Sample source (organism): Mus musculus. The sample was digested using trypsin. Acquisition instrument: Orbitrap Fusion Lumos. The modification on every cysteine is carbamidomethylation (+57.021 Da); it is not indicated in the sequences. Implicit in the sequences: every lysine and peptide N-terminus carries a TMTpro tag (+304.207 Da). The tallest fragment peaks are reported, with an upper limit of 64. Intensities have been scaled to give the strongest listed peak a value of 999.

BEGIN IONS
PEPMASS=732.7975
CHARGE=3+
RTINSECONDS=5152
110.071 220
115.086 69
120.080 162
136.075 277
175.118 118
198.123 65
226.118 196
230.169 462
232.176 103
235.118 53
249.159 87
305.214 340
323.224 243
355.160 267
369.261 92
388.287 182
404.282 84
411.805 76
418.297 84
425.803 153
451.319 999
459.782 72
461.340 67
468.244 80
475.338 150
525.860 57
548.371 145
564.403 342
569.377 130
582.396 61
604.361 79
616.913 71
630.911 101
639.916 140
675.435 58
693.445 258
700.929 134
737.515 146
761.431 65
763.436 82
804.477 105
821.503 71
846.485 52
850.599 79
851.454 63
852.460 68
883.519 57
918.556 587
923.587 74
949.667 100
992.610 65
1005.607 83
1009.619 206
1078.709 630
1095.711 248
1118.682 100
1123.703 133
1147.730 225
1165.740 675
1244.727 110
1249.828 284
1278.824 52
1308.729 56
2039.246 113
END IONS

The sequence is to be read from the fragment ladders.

At charge 3+, a precursor m/z of 732.7975 gives a neutral mass of 2195.371 Da.

y ladder, starting at 19.018 for water plus a proton, read from the C-terminus:
y1 451.319: +432.301 = K(+304.21)
y2 564.403: +113.084 = L/I
y3 693.445: +129.042 = E
y4 821.503: +128.058 = Q
y5 918.556: +97.053 = P
y7 1118.682: +200.126 = a gap (could be L/I + S, or T + V, in either order)
Final y -> MH+: 1077.70 = residues left unassigned

In the b series, reading runs from the N-terminus and begins at a proton (1.007):
b1 737.515: +736.508 = K(+304.21) with the terminal +304.21
b2 850.599: +113.084 = L/I
b3 949.667: +99.068 = V
b4 1078.709: +129.042 = E
b5 1165.740: +87.031 = S
b6 1278.824: +113.084 = L/I

The assignment is KLVESLPQEIK, and calculation gives its mass as 2195.371 Da. The masses do not tell L from I, so that choice is not read from the ladders.

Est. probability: 99%
Marked peaks: y1 at 451.319, y2 at 564.403, y3 at 693.445, y4 at 821.503, y5 at 918.556, y5^2+ at 459.782, y7 at 1118.682, b1 at 737.515, b1^2+ at 369.261, b2 at 850.599, b2^2+ at 425.803, b3 at 949.667, b3^2+ at 475.338, b4 at 1078.709, b5 at 1165.740, b6 at 1278.824, b6^2+ at 639.916, y3-H2O at 675.435, y4-NH3 at 804.477, b5-H2O at 1147.730, b6-H2O^2+ at 630.911, int. PQ-CO at 198.123, int. PQ at 226.118, int. PQE at 355.160, int. LPQE at 468.244, whole tag at 305.214